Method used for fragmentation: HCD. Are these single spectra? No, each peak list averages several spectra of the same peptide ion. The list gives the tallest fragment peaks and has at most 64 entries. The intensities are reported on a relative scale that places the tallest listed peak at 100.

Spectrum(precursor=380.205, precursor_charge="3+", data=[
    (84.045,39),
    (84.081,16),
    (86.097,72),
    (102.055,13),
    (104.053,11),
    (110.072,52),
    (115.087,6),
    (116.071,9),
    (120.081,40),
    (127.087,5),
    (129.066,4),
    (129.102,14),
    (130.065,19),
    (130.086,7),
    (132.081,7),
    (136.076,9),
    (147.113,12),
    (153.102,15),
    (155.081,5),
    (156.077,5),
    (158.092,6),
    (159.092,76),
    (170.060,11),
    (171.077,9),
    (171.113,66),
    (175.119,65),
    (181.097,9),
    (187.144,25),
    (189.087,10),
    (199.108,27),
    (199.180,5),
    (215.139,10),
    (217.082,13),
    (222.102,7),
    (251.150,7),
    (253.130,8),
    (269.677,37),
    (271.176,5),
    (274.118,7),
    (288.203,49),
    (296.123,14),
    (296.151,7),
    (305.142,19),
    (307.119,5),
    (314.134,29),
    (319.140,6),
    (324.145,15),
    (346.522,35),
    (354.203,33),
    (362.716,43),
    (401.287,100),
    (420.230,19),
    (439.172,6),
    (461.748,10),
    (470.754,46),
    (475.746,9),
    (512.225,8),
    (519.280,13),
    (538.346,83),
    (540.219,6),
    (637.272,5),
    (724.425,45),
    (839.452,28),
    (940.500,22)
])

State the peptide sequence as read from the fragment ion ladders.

In neutral form, the 3+ precursor at m/z 380.205 has a mass of 1137.593 Da.

The y ions, taken from the C-terminus, build up from water plus a proton (19.018):
y1 175.119: +156.101 = R
y2 288.203: +113.084 = L/I
y3 401.287: +113.084 = L/I
y4 538.346: +137.059 = H
y5 724.425: +186.079 = W
y6 839.452: +115.027 = D
y7 940.500: +101.048 = T
Subtract the last y ion from the whole peptide (MH+): 198.10 = possibly P + T

Putting the steps together: (198.10 Da)TDWHLLR. This is not a full sequence. L is written for L/I.

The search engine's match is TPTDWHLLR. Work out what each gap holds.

The gap of 198.10 is TP, calculated 198.100.
Total: 1137.593 Da calculated, 1137.593 Da from the precursor.

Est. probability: 99%
Assignments:
immonium L/I 86.097
immonium H 110.072
y1-NH3 158.092
immonium W 159.092
a2 171.113
y1 175.119
b2-H2O 181.097
int TD-CO 189.087
b2 199.108
int TD 217.082
int HL 251.150
y4++ 269.677
y2-NH3 271.176
y2 288.203
int PTD-H2O 296.123
int WH-CO 296.151
int PTD 314.134
int WH 324.145
y8+++ 346.522
y5-NH3++ 354.203
y5++ 362.716
y3 401.287
y6++ 420.230
int DWH 439.172
y7-H2O++ 461.748
y7++ 470.754
y8++ 519.280
y4 538.346
int TDWH 540.219
int PTDWH 637.272
y5 724.425
y6 839.452
y7 940.500